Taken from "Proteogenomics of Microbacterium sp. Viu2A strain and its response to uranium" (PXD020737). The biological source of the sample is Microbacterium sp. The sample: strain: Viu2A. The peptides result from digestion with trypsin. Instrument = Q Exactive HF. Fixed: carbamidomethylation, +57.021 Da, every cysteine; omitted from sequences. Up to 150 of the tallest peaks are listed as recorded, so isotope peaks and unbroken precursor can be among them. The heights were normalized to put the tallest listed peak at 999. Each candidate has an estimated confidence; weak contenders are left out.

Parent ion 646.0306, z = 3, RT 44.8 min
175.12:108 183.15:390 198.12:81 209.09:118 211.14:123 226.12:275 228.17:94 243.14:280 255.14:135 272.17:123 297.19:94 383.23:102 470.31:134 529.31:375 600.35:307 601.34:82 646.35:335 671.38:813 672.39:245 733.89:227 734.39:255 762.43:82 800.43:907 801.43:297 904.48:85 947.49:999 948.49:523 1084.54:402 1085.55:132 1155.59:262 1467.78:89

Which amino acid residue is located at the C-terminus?
The residue is arginine (R).

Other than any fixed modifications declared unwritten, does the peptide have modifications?
No reportable modification.

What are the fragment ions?
947.49: y9
800.43: y8
671.38: y7
948.49: y9 M+1
1084.54: y10
529.31: y5
600.35: y6
801.43: y8 M+1
243.14: int NK
1155.59: y11
734.39: y14^2 M+1
672.39: y7 M+1
733.89: y14^2
255.14: y2-NH3
470.31: b4
1085.55: y10 M+1
272.17: y2
211.14: b2-NH3
175.12: y1
383.23: int PLTA
228.17: b2
904.48: y17^2
601.34: y6 M+1

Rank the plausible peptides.
KVNKPLTAHFEAAGVTPR [99%]

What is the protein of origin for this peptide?
Large ribosomal subunit protein uL3 (rplC, A0A147F5H8, Microbacterium testaceum), residues 67 to 84; it is shared, with other genes numbering 1.

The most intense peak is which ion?
The peak at m/z 947.49 belongs to y9, i.e. the last 9 residues (FEAAGVTPR), charge 1+.